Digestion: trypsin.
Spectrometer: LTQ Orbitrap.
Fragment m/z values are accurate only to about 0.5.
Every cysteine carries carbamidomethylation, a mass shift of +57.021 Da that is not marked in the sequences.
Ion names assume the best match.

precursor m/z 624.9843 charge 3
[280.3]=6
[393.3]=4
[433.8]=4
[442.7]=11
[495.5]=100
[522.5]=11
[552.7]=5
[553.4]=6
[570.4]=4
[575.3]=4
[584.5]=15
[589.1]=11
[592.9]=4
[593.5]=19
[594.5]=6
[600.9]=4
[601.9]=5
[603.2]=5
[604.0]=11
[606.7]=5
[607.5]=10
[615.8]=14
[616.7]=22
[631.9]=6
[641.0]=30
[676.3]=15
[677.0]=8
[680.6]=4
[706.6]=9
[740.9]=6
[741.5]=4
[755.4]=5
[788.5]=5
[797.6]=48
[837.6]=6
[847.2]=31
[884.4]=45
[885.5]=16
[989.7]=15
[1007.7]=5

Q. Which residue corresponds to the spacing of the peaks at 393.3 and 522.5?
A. The spacing of 129.2 matches glutamate (E), whose residue mass is 129.0.

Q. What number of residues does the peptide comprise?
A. It has 18 residues.

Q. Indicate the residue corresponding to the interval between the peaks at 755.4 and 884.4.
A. A residue mass of 129.0, that of glutamate (E), matches the observed gap of 129.0.

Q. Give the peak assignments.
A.
mz,ion
280.3,y2 +VR(+6.02)
393.3,y3 +L
522.5,y4 +E
593.5,y5 +A
706.6,y6 +L
989.7,y9 +PGE
495.5,y9 2+
616.7,y11 2+ +LE
755.4,b8
884.4,b9 +E
442.7,b9 2+
584.5,b12 2+ +PGE
641.0,b13 2+ +L
676.3,b14 2+ +A
740.9,b15 2+ +E
797.6,b16 2+ +L
847.2,b17 2+ +V
607.5,y11-H2O 2+
433.8,b9-H2O 2+
631.9,b13-H2O 2+
788.5,b16-H2O 2+
594.5,y5 isotope
885.5,b9 isotope

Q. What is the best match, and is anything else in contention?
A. GSDHSASLEPGELAELVR(+6.02) (99%)

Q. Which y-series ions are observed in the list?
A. y2, y3, y4, y5, y6, y9 and y11.

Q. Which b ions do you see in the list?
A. b8, b9, b12, b13, b14, b15, b16 and b17.